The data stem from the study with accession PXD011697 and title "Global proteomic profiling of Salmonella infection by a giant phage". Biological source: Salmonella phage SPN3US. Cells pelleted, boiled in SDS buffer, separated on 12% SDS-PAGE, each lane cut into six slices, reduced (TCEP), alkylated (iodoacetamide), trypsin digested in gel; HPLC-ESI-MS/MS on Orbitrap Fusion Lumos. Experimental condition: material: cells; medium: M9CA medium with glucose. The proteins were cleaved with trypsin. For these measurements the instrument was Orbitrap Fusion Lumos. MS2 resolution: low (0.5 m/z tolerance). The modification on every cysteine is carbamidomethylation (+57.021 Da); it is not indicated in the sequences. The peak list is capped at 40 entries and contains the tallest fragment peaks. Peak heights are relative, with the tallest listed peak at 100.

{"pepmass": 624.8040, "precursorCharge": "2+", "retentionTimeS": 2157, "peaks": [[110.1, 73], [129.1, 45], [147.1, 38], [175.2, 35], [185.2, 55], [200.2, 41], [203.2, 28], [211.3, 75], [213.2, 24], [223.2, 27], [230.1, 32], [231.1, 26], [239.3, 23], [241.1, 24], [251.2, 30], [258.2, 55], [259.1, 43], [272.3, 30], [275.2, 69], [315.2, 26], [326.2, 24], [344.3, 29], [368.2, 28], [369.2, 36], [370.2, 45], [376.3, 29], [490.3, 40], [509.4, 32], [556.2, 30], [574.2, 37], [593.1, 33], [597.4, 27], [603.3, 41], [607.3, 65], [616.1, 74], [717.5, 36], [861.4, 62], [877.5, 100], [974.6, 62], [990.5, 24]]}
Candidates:
1. GSNICNLNTQK, confident, 99%
Modified residues: only the fixed ones | Elemental formula: C49H85N17O19S | Theoretical neutral mass: 1247.5928 Da | Mass error: +0.5 ppm | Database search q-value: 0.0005 | From protein: Uncharacterized protein (SPN3US_0001, G5DE94) | Position in protein: 20-30 | Organism: Salmonella phage | Measured neutral mass: 1247.593 Da
Ions assigned: y7 877.5, p-H2O^2 616.1, y2 275.2, b9 974.6, y1-H2O 129.1, y5 603.3, y4 490.3, y1 147.1, y6 717.5, a4 344.3, y3 376.3, b3-H2O 241.1, y8 990.5